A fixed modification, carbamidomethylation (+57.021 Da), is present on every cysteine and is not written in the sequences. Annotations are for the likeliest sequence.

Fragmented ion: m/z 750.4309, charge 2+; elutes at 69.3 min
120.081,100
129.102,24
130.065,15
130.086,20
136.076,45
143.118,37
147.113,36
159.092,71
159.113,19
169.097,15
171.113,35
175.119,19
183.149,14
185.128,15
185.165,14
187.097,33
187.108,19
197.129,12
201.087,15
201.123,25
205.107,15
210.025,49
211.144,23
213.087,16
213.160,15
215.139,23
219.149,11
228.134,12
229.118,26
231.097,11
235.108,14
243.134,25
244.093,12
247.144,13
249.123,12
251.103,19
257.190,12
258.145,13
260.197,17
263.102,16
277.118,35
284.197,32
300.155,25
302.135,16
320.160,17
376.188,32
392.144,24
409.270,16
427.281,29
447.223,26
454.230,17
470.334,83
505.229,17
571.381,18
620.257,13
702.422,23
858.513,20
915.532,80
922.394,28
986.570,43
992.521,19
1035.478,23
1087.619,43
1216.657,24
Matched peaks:
m/z 147.113: y1
m/z 260.197: y2
m/z 470.334: y4
m/z 571.381: y5
m/z 702.422: y6
m/z 858.513: y8
m/z 915.532: y9
m/z 986.570: y10
m/z 1087.619: y11
m/z 1216.657: y12
m/z 171.113: b2
m/z 284.197: b3
m/z 129.102: y1-18
m/z 130.086: y1-17
m/z 143.118: a2
m/z 300.155: int. GIE
m/z 302.135: int. ETA
Putative peptide: LGIETAGGVMTPLIK
Assignment confidence: 99%
Modifications: none
Monoisotopic mass: 1498.8429 Da
Precursor error: +2.9 ppm
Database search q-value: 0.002
Cleavage: one end was not made by the enzyme
Order not fixed by the main ion series: L1-G2, G8-V9, P12-L13

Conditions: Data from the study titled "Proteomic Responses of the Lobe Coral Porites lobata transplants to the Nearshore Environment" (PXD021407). Source organism: Porites lobata. Sample details: material: coral fragment; extract: host S9 post-mitochondrial protein fraction, tryptic digest. The protein sample was treated with trypsin for digestion. Instrument = Q Exactive; fragmentation = HCD.